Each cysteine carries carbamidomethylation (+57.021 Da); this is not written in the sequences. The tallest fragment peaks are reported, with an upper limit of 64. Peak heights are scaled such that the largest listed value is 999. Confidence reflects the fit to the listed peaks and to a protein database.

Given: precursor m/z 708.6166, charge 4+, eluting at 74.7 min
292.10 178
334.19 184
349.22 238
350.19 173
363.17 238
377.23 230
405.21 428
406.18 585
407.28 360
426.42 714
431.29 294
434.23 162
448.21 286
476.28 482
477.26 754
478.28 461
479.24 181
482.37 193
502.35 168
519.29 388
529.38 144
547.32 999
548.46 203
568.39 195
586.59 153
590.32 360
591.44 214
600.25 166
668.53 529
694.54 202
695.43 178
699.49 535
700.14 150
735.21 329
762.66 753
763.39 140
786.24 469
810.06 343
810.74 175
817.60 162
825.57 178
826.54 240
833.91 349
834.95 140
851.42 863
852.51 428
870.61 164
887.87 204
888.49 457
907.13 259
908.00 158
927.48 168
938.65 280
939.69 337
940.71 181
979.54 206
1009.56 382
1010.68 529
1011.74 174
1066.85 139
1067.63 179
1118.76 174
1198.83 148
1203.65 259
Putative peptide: LGYAAAGLDLLMHGIGWLQPGEGAHQR, 0.99
Mods: none | Monoisotopic mass: 2830.4337 Da | Matched intensity: 40% | Cleavages seen: 11 of 26 | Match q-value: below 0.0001
Peak annotations: [(334.19, "b3"), (349.22, "y6(2+)"), (405.21, "b4"), (426.42, "y8(2+)"), (476.28, "b5"), (529.38, "b6-H2O"), (547.32, "b6"), (548.46, "b6 iso1"), (568.39, "y5"), (668.53, "y12(2+)"), (762.66, "y21(3+)"), (786.24, "y22(3+)"), (810.06, "y23(3+)"), (851.42, "y8"), (852.51, "y8 iso1"), (870.61, "b17(2+)"), (887.87, "y16(2+) or y25(3+)"), (907.13, "y26(3+)"), (927.48, "b10-H2O or b18(2+)"), (979.54, "y9")]

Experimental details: The biological source of the sample is Cutibacterium granulosum DSM 20700. Digestion protease: trypsin. These are CID spectra acquired on Orbitrap Fusion Lumos. Fragments were measured at unit resolution, so match them within 0.5 m/z.